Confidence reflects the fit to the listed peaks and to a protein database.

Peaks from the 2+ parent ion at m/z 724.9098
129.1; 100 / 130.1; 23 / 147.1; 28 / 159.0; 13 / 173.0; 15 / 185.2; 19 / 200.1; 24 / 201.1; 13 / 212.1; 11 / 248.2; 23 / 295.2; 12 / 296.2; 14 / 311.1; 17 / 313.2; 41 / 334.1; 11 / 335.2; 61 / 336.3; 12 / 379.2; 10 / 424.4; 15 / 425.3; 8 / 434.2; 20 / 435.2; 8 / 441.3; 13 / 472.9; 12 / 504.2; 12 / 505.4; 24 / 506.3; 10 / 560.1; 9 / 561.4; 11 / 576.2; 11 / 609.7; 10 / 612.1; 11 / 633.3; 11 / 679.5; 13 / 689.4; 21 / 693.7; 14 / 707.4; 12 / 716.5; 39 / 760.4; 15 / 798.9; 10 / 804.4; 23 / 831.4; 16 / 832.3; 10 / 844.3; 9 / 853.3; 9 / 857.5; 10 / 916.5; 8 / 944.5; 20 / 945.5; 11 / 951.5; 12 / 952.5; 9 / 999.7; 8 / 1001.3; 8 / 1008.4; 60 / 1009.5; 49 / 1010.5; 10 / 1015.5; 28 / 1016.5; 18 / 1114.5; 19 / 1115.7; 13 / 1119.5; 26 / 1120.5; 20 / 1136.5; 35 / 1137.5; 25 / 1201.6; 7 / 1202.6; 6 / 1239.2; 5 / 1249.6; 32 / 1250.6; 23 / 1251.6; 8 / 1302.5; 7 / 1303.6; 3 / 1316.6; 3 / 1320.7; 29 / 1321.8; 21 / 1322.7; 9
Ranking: {"KAIQGFDALAVSTK": "99%"}
Modified residues: none
Chemical formula: C65H109N17O20
Mass error: +1.1 ppm
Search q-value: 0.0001
Measured neutral mass: 1447.805 Da
Order not fixed by the main ion series: none
What each peak is: 129.1 -> y1-H2O, 335.2 -> y3, 1008.4 -> y10, 313.2 -> b3, 1136.5 -> y11, 1249.6 -> y12, 1320.7 -> y13, 1015.5 -> b10, 147.1 -> y1, 1119.5 -> y11-NH3, 1137.5 -> y11 iso1, 200.1 -> b2, 505.4 -> y5, 1250.6 -> y12 iso1, 248.2 -> y2, 804.4 -> y8, 1321.8 -> y13 iso1, 689.4 -> y7, 434.2 -> y4, 944.5 -> b9, 1120.5 -> y11-NH3 iso1, 1114.5 -> b11, 1016.5 -> b10 iso1, 831.4 -> b8, 760.4 -> b7, 441.3 -> b4, 1115.7 -> b11 iso1, 295.2 -> b3-H2O, 951.5 -> y9, 945.5 -> b9 iso1, 832.3 -> b8 iso1, 506.3 -> y5 iso1, 952.5 -> y9 iso1, 916.5 -> a9, 435.2 -> y4 iso1, 1201.6 -> b12, 1202.6 -> b12 iso1

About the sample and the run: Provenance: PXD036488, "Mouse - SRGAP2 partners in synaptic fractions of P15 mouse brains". The origin of the sample is Mus musculus. Sample conditions: strain: Swiss; material: brain synaptic membrane fraction; time: postnatal day 15; extract: co-immunoprecipitation, on-bead tryptic digest. Digestion protease: trypsin. Acquisition: HCD on Orbitrap Fusion. Low-resolution MS/MS; allow 0.5 m/z on fragment masses.